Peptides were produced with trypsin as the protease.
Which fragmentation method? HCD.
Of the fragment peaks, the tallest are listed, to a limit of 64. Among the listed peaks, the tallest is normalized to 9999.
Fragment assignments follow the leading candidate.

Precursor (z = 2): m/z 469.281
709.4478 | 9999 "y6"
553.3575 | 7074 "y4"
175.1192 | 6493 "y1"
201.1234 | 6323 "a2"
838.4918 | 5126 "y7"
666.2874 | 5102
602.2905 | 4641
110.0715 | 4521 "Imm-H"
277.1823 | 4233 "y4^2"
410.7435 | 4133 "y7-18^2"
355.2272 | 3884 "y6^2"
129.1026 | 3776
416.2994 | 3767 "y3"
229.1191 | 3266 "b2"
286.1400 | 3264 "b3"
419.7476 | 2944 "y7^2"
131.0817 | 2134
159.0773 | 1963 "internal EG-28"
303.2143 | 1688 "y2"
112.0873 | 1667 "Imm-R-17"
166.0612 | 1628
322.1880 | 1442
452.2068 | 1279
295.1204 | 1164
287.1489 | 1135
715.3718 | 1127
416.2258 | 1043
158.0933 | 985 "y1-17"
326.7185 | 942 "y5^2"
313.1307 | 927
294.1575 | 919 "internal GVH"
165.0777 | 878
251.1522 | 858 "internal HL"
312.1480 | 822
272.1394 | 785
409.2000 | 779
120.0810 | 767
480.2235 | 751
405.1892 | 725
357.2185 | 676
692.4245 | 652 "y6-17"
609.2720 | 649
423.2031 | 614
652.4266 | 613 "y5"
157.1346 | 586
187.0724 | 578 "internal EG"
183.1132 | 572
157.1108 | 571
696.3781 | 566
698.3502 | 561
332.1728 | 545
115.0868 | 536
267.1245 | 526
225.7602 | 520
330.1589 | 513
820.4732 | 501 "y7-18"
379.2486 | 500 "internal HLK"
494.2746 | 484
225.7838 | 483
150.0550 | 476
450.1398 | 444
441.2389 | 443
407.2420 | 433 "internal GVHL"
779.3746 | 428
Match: VEGVHLKR (confidence 99%)
Chemical formula: C41H72N14O11
Calculated mass: 936.5505 Da
Intensity explained: 65%
Backbone bonds with an ion: 7 of 7
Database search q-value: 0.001
Residues the ladder does not order: none